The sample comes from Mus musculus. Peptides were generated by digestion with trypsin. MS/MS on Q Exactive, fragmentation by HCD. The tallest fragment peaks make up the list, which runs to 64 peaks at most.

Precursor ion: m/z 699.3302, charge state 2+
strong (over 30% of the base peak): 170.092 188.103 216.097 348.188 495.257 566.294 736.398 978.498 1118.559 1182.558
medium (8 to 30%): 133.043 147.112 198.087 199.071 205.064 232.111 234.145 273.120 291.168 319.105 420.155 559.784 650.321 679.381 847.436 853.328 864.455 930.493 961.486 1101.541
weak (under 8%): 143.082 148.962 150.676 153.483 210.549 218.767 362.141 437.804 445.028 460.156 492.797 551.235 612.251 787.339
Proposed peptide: [+57.0215]-SAGM[+15.9949]NQGLAFGGSK
Confidence: 0.65
Other contenders: another sequence or form [0.35]
Neutral mass: 1396.646 Da
Explained peaks: 147.112: y1 +K; 234.145: y2 +S; 291.168: y3 +G; 348.188: y4 +G; 495.257: y5 +F; 566.294: y6 +A; 679.381: y7 +L; 736.398: y8 +G; 864.455: y9 +Q; 978.498: y10 +N; 1182.558: y12 +GM[+15.9949]; 216.097: b2 +[+57.0215]-SA; 273.120: b3 +G; 420.155: b4 +M[+15.9949]; 847.436: y9-NH3; 961.486: y10-NH3; 1118.559: y12-CH4SO; 198.087: b2-H2O; 188.103: a2; 205.064: int. GM[+15.9949]; 319.105: int. GM[+15.9949]N